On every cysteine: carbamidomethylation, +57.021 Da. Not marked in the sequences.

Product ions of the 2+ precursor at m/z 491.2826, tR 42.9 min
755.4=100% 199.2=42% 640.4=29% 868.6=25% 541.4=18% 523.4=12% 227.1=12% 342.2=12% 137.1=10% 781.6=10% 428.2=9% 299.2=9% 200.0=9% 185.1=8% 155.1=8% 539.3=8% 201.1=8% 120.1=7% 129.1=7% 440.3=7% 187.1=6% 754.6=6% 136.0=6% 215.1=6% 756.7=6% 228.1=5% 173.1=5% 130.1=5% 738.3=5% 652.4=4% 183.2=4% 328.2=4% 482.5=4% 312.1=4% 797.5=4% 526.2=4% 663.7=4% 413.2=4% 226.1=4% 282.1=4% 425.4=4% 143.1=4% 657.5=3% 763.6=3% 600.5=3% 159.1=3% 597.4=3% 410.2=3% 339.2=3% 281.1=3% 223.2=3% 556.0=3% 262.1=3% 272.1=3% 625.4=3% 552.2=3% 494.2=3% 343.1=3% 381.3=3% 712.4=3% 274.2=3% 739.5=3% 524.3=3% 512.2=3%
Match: LIDVLENR[Label:13C(6)15N(4)] [high, 99%]
Formula: C36[13C]6H74N8[15N]4O14 | Monoisotopic mass: 980.5530 Da | Error: -2.4 ppm | Share of listed intensity explained: 56% | Bond coverage: 7 of 7 | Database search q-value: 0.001 | Neutral mass: 980.551 Da
Peak identities: 755.4 [y6] | 199.2 [a2] | 640.4 [y5] | 868.6 [y7] | 541.4 [y4] | 227.1 [b2] | 342.2 [b3] | 428.2 [y3] | 299.2 [y2] | 185.1 [y1] | 738.3 [y6-NH3] | 797.5 [b7] | 413.2 [a4] | 282.1 [y2-NH3] | 410.2 [y3-H2O] | 281.1 [y2-H2O] | 739.5 [y6-NH3 iso1]

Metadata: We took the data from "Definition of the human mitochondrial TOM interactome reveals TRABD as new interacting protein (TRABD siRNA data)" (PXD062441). The sample is from Homo sapiens. Conditions of this sample: strain: HEK293 Flp-In T-REx; material: whole cell lysate; medium: SILAC DMEM high glucose with 10% dialyzed FBS; time: 72 h after siRNA transfection; silac mix: TRABD siRNA versus non-targeting siRNA. Digestion was done with trypsin. These are HCD spectra acquired on Orbitrap Ascend. Fragment tolerance: 0.5 m/z.